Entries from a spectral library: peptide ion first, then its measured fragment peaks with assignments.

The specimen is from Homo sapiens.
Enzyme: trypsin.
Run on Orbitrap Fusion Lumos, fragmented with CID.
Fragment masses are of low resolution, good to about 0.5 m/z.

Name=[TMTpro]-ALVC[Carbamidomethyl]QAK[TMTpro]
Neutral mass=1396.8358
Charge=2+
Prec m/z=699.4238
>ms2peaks
[1237.82:100]
[992.71:68]
[1236.83:61]
[1242.89:57]
[810.51:40] <y4>
[646.01:39]
[691.01:36]
[690.51:35] <precursor-H2O²⁺>
[588.49:33] <b3>
[681.75:32]
[1239.86:29]
[451.39:29] <y1>
[1238.84:29]
[1022.67:28] <y6>
[909.54:27] <y5>
[1243.76:26]
[406.39:25]
[1240.82:23]
[947.65:22] <b6>
[667.40:21]
[489.40:18] <b2>
[376.31:16] <b1>
[1165.80:15]
[1093.76:14]
[522.41:14] <y2>
[1241.80:11]
[796.65:11]
[1168.74:10]
[677.41:10]
[969.21:10]
[876.55:9] <b5>
[682.43:9]
[991.88:9]
[991.56:9]
[650.46:8] <y3>
[362.31:8]
[970.08:8]
[748.41:7] <b4>
[678.10:7]
[1007.56:7]
[968.85:7]
[407.33:7]
[1219.74:6]
[547.41:6]
[452.35:6] <y1+i>
[668.88:6]
[971.55:6]
[589.30:6] <b3+i>
[548.45:6]
[1166.82:5]
[833.50:5]
[592.28:5]
[633.43:5] <y3-NH3>
[1244.81:5]
[1023.66:5] <y6+i>
[667.89:5]
[672.55:5]
[305.36:5]
[965.58:5]
[645.17:5]
[646.50:5]
[811.58:5] <y4+i>
[1238.32:5]
[602.45:4]
Est. probability: 99%

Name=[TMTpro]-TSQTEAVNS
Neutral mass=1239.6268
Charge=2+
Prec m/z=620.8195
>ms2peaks
[612.43:100]
[611.85:96] <precursor-H2O²⁺>
[511.33:93]
[567.40:67]
[1021.59:67] <b7>
[461.83:30]
[568.29:20]
[922.59:18] <b6>
[320.29:13]
[1022.57:12] <b7+i>
[851.54:11] <b5>
[220.09:11] <y2>
[603.31:10] <b3-H2O or y6-NH3>
[511.90:8]
[588.89:7]
[967.43:5]
[566.78:5]
[602.77:4]
[202.10:4] <y2-H2O>
[390.24:4] <y4>
[591.99:4]
[568.89:3]
[584.56:3]
[319.26:3] <y3>
[274.22:3]
[584.21:3]
[923.45:3] <b6+i>
[203.17:3]
[1021.21:3]
[451.29:2]
[799.81:2]
[1066.52:2]
[603.83:2]
[502.30:2] <y5-NH3>
[722.54:2]
[426.30:2]
[514.16:2]
[565.46:2]
[611.45:2]
[452.30:2]
[579.84:2]
[589.60:2]
[1081.55:2]
[598.55:1]
[285.15:1]
[852.38:1] <b5+i>
[604.25:1]
[301.24:1]
[545.89:1]
[571.95:1]
[600.14:1]
[800.36:1]
[585.13:1]
[575.37:1]
[594.75:1]
[510.77:1]
[302.26:1]
[214.09:1]
[453.37:1]
[1080.51:1]
[559.73:1]
[677.37:1]
[185.12:1]
[417.24:1]
Est. probability: 98%

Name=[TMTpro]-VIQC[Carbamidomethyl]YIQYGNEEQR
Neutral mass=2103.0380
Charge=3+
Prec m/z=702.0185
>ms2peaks
[686.93:100] <b8²⁺>
[541.39:96] <b6²⁺>
[732.37:74] <y6>
[895.43:66] <y7>
[687.48:62]
[439.26:46] <y7-H2O²⁺>
[1023.48:44] <y8>
[968.56:43] <b5>
[670.01:42]
[836.95:30] <b11²⁺>
[484.83:29]
[1081.67:27] <b6>
[541.95:26]
[715.33:24] <y6-NH3 or b9²⁺>
[896.43:20] <y7+i>
[733.33:19] <y6+i>
[1024.47:19] <y8+i>
[805.59:18] <b4>
[714.52:16]
[432.27:16] <y3>
[837.44:16]
[675.26:15] <y5>
[1209.72:15] <b7>
[645.47:15] <b3>
[605.13:15]
[684.38:14]
[969.53:14] <b5+i>
[605.55:13] <b7²⁺>
[1242.76:13]
[1082.77:12] <b6+i>
[1243.71:11]
[611.89:11]
[690.43:11]
[485.33:11]
[439.81:11]
[1006.46:11] <y8-NH3>
[561.29:11] <y4>
[303.16:10] <y2>
[568.98:10] <y9²⁺>
[1136.64:10] <y9>
[451.39:10]
[690.94:9]
[668.94:9]
[902.00:9]
[517.51:8] <b2>
[527.42:8]
[965.50:8] <b13²⁺>
[606.09:8]
[878.32:8] <y7-NH3>
[1248.73:8]
[403.27:8] <b4²⁺>
[669.49:7]
[448.24:7] <y7²⁺>
[512.28:7] <y8²⁺>
[685.87:7]
[686.40:7]
[474.29:6]
[901.51:6] <b12²⁺>
[1210.74:6] <b7+i>
[503.14:6]
[1245.76:6]
[693.51:6]
[442.39:6]
[670.65:6]
Est. probability: 99%

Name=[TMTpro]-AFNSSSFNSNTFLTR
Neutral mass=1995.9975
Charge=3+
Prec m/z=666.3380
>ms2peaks
[654.76:100]
[648.74:37]
[514.46:22] <b7-H2O²⁺>
[731.52:20] <b11²⁺>
[861.49:19] <b13²⁺>
[795.99:16] <b12-H2O²⁺>
[911.96:16] <b14²⁺>
[440.79:15]
[898.43:14] <b6>
[952.62:14] <y8>
[623.86:14] <b9²⁺>
[838.55:14] <y7>
[389.29:13] <y3>
[276.19:11] <y2>
[811.49:11] <b5>
[650.41:11]
[912.55:10]
[861.94:10]
[796.42:10]
[880.52:9] <b6-H2O>
[920.55:8]
[804.94:8] <b12²⁺>
[646.13:8]
[919.58:7]
[634.48:7]
[651.70:7]
[536.40:7] <y4>
[637.40:7]
[593.68:7]
[920.11:7]
[624.43:7]
[657.92:6]
[1171.71:6]
[921.18:6]
[541.81:6]
[919.15:6]
[550.37:6] <y9²⁺>
[657.42:6]
[655.54:6]
[451.41:6]
[751.51:6] <y6>
[881.51:6]
[638.56:5]
[918.50:5]
[935.59:5]
[660.68:5]
[913.04:5]
[650.96:5]
[853.55:5]
[903.49:5]
[1172.80:5]
[953.60:5] <y8+i>
[431.73:5]
[1176.88:5]
[899.56:5] <b6+i>
[934.54:4] <y8-H2O>
[594.07:4] <y10²⁺>
[1045.61:4] <b7>
[645.57:4]
[541.34:4]
[1099.68:4] <y9>
[852.64:4]
[853.08:4]
[580.43:4] <b8²⁺>
Est. probability: 99%